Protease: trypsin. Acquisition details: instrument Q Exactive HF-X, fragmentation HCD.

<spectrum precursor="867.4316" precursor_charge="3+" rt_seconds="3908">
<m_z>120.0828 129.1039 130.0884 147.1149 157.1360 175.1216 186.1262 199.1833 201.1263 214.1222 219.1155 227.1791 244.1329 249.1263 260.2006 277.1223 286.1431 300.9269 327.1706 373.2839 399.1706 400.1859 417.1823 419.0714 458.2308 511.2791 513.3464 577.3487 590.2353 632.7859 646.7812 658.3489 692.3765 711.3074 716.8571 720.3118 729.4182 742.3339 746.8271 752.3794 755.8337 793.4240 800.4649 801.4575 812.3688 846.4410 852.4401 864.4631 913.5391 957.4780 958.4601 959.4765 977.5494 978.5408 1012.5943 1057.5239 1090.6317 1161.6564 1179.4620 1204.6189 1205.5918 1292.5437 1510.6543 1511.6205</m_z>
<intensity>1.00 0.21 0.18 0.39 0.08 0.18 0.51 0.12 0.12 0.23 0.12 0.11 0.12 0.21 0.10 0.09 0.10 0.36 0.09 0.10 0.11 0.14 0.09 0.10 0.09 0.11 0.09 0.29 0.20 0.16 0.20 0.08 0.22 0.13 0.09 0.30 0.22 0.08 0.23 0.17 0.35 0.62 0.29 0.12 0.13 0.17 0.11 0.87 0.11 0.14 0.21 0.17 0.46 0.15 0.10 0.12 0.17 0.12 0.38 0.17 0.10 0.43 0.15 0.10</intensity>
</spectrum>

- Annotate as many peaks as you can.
  * 147.1149 = y1 +K
* 260.2006 = y2 +I
* 373.2839 = y3 +L
* 577.3487 = y5 +GM[Oxidation]
* 692.3765 = y6 +D
* 793.4240 = y7 +T
* 864.4631 = y8 +A
* 977.5494 = y9 +L
* 1090.6317 = y10 +L
* 1161.6564 = y11 +A
* 244.1329 = b2 +DK
* 458.2308 = b4 +VD
* 1179.4620 = b10
* 590.2353 = b10++
* 1292.5437 = b11 +I
* 646.7812 = b11++
* 720.3118 = b12++ +F
* 1510.6543 = b13 +A
* 755.8337 = b13++
* 812.3688 = b14++ +L
* 129.1039 = y1-H2O
* 130.0884 = y1-NH3
* 513.3464 = y5-CH4SO
* 800.4649 = y8-CH4SO
* 846.4410 = y8-H2O
* 711.3074 = b12-H2O++
* 746.8271 = b13-H2O++
* 199.1833 = int(LL-CO)
* 219.1155 = int(FA)
* 227.1791 = int(LL)
* 120.0828 = Imm-F

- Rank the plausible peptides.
  * DKVDQM[Oxidation]TDDDIFALLATDGM[Oxidation]LIK (prob. 99%)

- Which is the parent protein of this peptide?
  Putative oxidoreductase with thioredoxin domain (yusI, A0A1D2KKU5, Brochothrix thermosphacta), residues 71 to 93.